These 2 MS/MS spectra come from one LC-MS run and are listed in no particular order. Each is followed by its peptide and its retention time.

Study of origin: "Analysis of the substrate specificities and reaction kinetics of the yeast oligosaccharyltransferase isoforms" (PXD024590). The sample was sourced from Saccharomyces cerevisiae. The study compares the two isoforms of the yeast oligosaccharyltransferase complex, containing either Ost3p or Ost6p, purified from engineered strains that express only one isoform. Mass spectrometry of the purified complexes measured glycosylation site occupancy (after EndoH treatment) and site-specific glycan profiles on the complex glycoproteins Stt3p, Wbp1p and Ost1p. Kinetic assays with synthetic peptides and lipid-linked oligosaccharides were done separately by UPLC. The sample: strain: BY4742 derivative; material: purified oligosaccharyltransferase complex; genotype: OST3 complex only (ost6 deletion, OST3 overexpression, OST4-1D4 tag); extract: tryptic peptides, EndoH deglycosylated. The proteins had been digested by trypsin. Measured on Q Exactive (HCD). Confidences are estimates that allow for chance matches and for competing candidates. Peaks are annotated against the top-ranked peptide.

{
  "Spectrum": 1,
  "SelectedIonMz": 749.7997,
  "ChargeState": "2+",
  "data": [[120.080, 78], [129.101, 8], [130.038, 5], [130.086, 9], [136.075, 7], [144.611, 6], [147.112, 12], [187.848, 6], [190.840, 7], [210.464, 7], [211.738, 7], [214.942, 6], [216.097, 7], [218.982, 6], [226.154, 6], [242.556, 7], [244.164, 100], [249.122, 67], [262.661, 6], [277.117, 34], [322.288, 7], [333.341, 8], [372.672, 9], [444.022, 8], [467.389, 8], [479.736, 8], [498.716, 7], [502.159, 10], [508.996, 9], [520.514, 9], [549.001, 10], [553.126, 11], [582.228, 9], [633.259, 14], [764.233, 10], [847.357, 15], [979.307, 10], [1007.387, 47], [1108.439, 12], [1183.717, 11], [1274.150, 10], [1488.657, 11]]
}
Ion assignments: 120.08 (immonium F); 129.10 (y1-H2O); 130.09 (y1-NH3); 147.11 (y1); 216.10 (NT internal); 226.15 (y2-H2O); 244.16 (y2); 249.12 (a2); 277.12 (b2); 633.26 (y5); 847.36 (y7); 1007.39 (y8); 1108.44 (y9)
Best match: FENTC(cam)VDC(cam)NDPK, firm, 99%
Eluted at 24.3 min

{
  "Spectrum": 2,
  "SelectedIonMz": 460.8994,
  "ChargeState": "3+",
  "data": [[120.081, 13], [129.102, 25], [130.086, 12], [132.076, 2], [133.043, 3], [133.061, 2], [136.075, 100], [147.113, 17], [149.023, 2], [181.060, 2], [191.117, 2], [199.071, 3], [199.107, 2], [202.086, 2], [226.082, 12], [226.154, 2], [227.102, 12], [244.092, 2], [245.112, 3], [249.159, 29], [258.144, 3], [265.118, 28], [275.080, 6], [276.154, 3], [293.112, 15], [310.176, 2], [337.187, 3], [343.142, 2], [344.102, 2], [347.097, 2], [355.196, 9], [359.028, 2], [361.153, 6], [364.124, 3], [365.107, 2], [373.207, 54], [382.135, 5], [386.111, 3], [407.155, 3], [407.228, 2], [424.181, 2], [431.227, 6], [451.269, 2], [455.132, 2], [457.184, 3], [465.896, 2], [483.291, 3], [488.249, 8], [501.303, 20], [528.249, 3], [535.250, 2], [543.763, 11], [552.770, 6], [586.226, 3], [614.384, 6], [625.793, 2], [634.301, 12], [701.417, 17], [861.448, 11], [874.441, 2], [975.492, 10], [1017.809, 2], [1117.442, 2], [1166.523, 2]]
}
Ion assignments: 129.10 (y1-H2O); 130.09 (y1-NH3); 133.04 (immonium C(cam)); 136.08 (immonium Y); 147.11 (y1); 199.11 (PE-CO internal); 226.08 (EN-H2O internal); 226.15 (KP internal); 227.10 (PE internal); 244.09 (EN internal); 249.16 (a2); 258.14 (y2-H2O); 265.12 (YE-CO internal); 275.08 (NC(cam) internal); 276.15 (y2); 293.11 (YE internal); 343.14 (C(cam)SI-H2O internal); 355.20 (y3-H2O); 361.15 (C(cam)SI internal); 373.21 (y3); 407.16 (YEN internal); 431.23 (y7^2); 483.29 (y4-H2O); 488.25 (y8^2); 501.30 (y4); 543.76 (y9-H2O^2); 552.77 (y9^2); 614.38 (y5); 625.79 (y10-NH3^2); 634.30 (y10^2); 701.42 (y6); 861.45 (y7); 975.49 (y8)
Best match: IYENC(cam)SIKPEK, firm, 99%
Eluted at 20.4 min